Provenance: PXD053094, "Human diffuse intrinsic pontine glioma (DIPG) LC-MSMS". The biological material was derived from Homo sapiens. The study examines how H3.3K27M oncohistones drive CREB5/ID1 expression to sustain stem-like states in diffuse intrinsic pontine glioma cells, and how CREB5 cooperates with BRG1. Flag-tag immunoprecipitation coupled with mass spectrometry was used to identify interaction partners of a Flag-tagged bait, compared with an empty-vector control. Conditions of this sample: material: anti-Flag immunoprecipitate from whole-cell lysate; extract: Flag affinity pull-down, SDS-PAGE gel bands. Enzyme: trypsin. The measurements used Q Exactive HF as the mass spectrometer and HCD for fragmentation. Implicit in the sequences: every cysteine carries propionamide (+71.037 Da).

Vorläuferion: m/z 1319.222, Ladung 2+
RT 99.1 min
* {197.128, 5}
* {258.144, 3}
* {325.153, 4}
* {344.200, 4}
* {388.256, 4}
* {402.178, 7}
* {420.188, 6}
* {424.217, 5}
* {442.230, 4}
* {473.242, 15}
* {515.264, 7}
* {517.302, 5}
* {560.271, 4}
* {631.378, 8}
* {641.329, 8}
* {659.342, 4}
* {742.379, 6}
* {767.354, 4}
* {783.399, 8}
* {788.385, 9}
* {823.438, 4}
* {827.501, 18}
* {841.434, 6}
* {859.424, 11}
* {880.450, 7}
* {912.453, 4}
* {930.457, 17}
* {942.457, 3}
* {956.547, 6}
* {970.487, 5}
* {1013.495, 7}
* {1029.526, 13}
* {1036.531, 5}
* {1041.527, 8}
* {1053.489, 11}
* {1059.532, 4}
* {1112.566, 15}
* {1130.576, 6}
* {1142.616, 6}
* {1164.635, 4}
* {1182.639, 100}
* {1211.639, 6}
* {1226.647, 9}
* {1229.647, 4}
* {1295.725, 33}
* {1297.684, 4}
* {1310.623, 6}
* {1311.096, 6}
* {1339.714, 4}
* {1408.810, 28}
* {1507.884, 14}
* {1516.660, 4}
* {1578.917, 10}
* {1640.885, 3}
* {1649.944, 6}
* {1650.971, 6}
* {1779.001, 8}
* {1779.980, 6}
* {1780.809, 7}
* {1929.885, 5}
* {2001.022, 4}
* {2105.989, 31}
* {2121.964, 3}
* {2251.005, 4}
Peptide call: TVPVFESVEAAVLLPEEPVSQLGVK
Assignment confidence: probable
PTMs: none; Elemental formula: C121H197N27O38; Calculated monoisotopic mass: 2636.4313 Da; Backbone bonds with an ion: 10 of 24; Protein's organism: Homo sapiens; Observed mass: 2636.429 Da; Stretches of unproven order: T1-V8, P15-E16, P18-V19, S20-K25
Assignments:
* {197.128, 5} [internal-VP]
* {258.144, 3} [?]
* {325.153, 4} [?]
* {344.200, 4} [internal-PVF]
* {388.256, 4} [?]
* {402.178, 7} [?]
* {420.188, 6} [?]
* {424.217, 5} [?]
* {442.230, 4} [?]
* {473.242, 15} [internal-PVFE]
* {515.264, 7} [?]
* {517.302, 5} [?]
* {560.271, 4} [internal-PVFES]
* {631.378, 8} [y6]
* {641.329, 8} [?]
* {659.342, 4} [internal-PVFESV]
* {742.379, 6} [b7-18]
* {767.354, 4} [?]
* {783.399, 8} [?]
* {788.385, 9} [?]
* {823.438, 4} [?]
* {827.501, 18} [y8]
* {841.434, 6} [?]
* {859.424, 11} [?]
* {880.450, 7} [?]
* {912.453, 4} [?]
* {930.457, 17} [?]
* {942.457, 3} [?]
* {956.547, 6} [y9]
* {970.487, 5} [b9-18]
* {1013.495, 7} [?]
* {1029.526, 13} [?]
* {1036.531, 5} [?]
* {1041.527, 8} [b10-18]
* {1053.489, 11} [?]
* {1059.532, 4} [b10]
* {1112.566, 15} [b11-18]
* {1130.576, 6} [b11]
* {1142.616, 6} [?]
* {1164.635, 4} [y11-18]
* {1182.639, 100} [y11]
* {1211.639, 6} [b12-18]
* {1226.647, 9} [?]
* {1229.647, 4} [b12]
* {1295.725, 33} [y12]
* {1297.684, 4} [?]
* {1310.623, 6} [?]
* {1311.096, 6} [?]
* {1339.714, 4} [?]
* {1408.810, 28} [y13]
* {1507.884, 14} [y14]
* {1516.660, 4} [?]
* {1578.917, 10} [y15]
* {1640.885, 3} [?]
* {1649.944, 6} [y16]
* {1650.971, 6} [?]
* {1779.001, 8} [y17]
* {1779.980, 6} [?]
* {1780.809, 7} [?]
* {1929.885, 5} [?]
* {2001.022, 4} [?]
* {2105.989, 31} [?]
* {2121.964, 3} [?]
* {2251.005, 4} [?]